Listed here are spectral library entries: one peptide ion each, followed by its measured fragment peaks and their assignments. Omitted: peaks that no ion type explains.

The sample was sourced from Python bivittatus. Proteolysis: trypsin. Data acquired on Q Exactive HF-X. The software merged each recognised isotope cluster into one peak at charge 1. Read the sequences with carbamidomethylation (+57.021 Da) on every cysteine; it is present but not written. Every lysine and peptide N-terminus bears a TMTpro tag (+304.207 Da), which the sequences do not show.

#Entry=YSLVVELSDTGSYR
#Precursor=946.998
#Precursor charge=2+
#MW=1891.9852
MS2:
  moz:136.076, i:12, ann:immonium Y
  moz:158.092, i:7, ann:y1-NH3
  moz:175.119, i:25, ann:y1
  moz:305.214, i:44, ann:whole tag
  moz:321.156, i:4, ann:y2-NH3
  moz:440.283, i:16, ann:a1
  moz:468.277, i:31, ann:b1
  moz:482.235, i:4, ann:y4
  moz:555.310, i:18, ann:b2
  moz:583.284, i:100, ann:y5
  moz:640.399, i:6, ann:a3
  moz:650.383, i:6, ann:b3-H2O
  moz:668.394, i:23, ann:b3
  moz:698.310, i:6, ann:y6
  moz:785.341, i:7, ann:y7
  moz:866.531, i:18, ann:b5
  moz:898.426, i:24, ann:y8
  moz:995.572, i:8, ann:b6
  moz:1027.469, i:12, ann:y9
  moz:1108.654, i:6, ann:b7
  moz:1126.537, i:25, ann:y10
  moz:1225.607, i:17, ann:y11
  moz:1310.716, i:10, ann:b9
Match confidence: 99%

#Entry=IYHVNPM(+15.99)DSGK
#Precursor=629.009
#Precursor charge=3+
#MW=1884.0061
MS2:
  moz:110.072, i:87, ann:immonium H
  moz:136.076, i:6, ann:immonium Y
  moz:237.135, i:2, ann:internal HV
  moz:245.095, i:9, ann:internal PM(+15.99)
  moz:263.070, i:3, ann:internal M(+15.99)D
  moz:273.134, i:2, ann:internal YH-CO
  moz:301.129, i:4, ann:internal YH
  moz:305.214, i:21, ann:whole tag
  moz:351.177, i:2, ann:internal HVN
  moz:360.122, i:5, ann:internal PM(+15.99)D
  moz:390.303, i:10, ann:a1
  moz:400.198, i:3, ann:internal YHV
  moz:451.320, i:30, ann:y1
  moz:457.264, i:2, ann:b5-H2O(2+)
  moz:508.342, i:21, ann:y2
  moz:514.240, i:2, ann:internal YHVN
  moz:553.368, i:6, ann:a2
  moz:577.363, i:2, ann:y3-H2O
  moz:581.362, i:84, ann:b2
  moz:595.374, i:27, ann:y3
  moz:690.426, i:26, ann:a3
  moz:692.393, i:3, ann:y4-H2O
  moz:710.402, i:34, ann:y4
  moz:718.420, i:100, ann:b3
  moz:789.493, i:7, ann:a4
  moz:793.439, i:10, ann:y5-CH4SO
  moz:817.489, i:22, ann:b4
  moz:857.435, i:4, ann:y5
  moz:890.490, i:40, ann:y6-CH4SO
  moz:903.537, i:8, ann:a5
  moz:931.532, i:40, ann:b5
  moz:936.476, i:4, ann:y6-H2O
  moz:954.488, i:30, ann:y6
  moz:1004.534, i:5, ann:y7-CH4SO
Match confidence: 99%

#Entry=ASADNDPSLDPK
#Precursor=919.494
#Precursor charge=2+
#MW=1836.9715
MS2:
  moz:305.215, i:7, ann:whole tag
  moz:348.257, i:3, ann:a1
  moz:376.252, i:12, ann:b1
  moz:413.203, i:2, ann:internal DPSL
  moz:451.320, i:7, ann:y1
  moz:463.284, i:5, ann:b2
  moz:534.321, i:3, ann:b3
  moz:548.373, i:100, ann:y2
  moz:649.348, i:12, ann:b4
  moz:663.400, i:7, ann:y3
  moz:763.391, i:5, ann:b5
  moz:776.487, i:1, ann:y4
  moz:860.408, i:2, ann:b6-H2O
  moz:861.391, i:1, ann:b6-NH3
  moz:878.418, i:45, ann:b6
  moz:910.490, i:2, ann:p-H2O(2+)
  moz:910.984, i:2, ann:p-NH3(2+)
  moz:942.561, i:1, ann:y6-H2O
  moz:960.570, i:21, ann:y6
  moz:1044.490, i:1, ann:b8-H2O
  moz:1062.503, i:3, ann:b8
  moz:1075.596, i:1, ann:y7
  moz:1147.594, i:1, ann:a9
  moz:1157.576, i:2, ann:b9-H2O
  moz:1175.589, i:3, ann:b9
  moz:1189.638, i:2, ann:y8
  moz:1272.605, i:2, ann:b10-H2O
  moz:1273.592, i:3, ann:b10-NH3
  moz:1290.615, i:32, ann:b10
  moz:1462.736, i:1, ann:y11
  moz:1837.981, i:29, ann:p
Match confidence: 99%